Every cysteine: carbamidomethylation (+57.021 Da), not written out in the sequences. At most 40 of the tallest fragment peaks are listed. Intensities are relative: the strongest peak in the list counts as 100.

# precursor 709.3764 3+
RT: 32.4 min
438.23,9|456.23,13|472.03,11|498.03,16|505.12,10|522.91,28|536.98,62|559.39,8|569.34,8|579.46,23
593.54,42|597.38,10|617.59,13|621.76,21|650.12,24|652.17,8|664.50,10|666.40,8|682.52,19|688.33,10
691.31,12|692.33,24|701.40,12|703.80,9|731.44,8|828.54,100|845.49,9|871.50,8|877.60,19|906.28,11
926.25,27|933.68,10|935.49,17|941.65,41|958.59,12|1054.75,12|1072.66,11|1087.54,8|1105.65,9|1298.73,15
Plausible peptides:
- M(+15.99)KDNITTDHIIPATADILK | high, 99%
PTMs: oxidation on M1 | Formula: C92H156N24O31S | Calculated mass: 2125.1089 Da | Error: -0.7 ppm | Bonds covered: 8 of 18 | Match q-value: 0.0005 | Neutral mass: 2125.107 Da | Order taken from the database: M1-K2, D3-D8, A13-T14, A15-D16, I17-K19
Labelled peaks: 536.98 is b9 2+, 559.39 is y5, 593.54 is b10 2+, 650.12 is b11 2+, 701.40 is b6-H2O, 731.44 is y7, 828.54 is y8, 877.60 is b16 2+, 926.25 is y17 2+, 935.49 is b8, 941.65 is y9, 1054.75 is y10, 1072.66 is b9, 1298.73 is b11

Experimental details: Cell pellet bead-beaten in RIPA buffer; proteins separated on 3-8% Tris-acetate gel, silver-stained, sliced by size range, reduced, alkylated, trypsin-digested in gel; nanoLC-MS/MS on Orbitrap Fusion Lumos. Sample details: run type: fraction series; organism: Candidatus Nanohaloarchaeum antarcticus with Halorubrum lacusprofundi (enrichment co-culture); material: cells (whole cell protein extract); extract: SDS-PAGE gel slice, in-gel trypsin digest; fraction: gel slice 175-315 kDa. Digestion: trypsin. The mass spectrometer used for acquisition was Orbitrap Fusion Lumos. Fragment tolerance: 0.5 m/z.